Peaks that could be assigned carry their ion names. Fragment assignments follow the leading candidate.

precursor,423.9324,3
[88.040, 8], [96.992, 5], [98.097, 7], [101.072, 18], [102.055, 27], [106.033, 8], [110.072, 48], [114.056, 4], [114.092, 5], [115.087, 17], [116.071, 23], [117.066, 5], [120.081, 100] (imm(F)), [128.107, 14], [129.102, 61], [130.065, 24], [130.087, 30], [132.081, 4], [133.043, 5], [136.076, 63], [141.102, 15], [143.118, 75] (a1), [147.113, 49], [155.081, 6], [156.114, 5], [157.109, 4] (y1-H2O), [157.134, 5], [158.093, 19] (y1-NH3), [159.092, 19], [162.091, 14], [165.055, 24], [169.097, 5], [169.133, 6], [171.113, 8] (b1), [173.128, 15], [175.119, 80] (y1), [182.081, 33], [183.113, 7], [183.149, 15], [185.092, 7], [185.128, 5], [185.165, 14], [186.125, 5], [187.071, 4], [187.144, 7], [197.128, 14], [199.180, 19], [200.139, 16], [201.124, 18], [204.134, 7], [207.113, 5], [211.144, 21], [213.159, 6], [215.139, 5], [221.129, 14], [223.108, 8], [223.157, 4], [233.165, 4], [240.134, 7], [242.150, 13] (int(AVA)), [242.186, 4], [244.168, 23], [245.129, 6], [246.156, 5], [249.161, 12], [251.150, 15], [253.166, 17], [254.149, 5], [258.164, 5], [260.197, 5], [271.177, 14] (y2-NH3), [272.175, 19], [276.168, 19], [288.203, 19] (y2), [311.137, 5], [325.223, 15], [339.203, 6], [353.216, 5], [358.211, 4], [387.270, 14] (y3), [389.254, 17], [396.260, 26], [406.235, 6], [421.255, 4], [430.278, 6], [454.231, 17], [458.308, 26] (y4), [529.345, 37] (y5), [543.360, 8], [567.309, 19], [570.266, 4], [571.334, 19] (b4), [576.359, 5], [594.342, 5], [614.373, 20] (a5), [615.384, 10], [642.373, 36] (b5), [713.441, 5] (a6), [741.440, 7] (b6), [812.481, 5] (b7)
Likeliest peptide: [Carbamidomethyl]-IRPFAVAAVLR (45%)
Neutral mass: 1268.775 Da

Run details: Taxonomy: Homo sapiens. Digested with trypsin. Data were collected with HCD fragmentation on Q Exactive.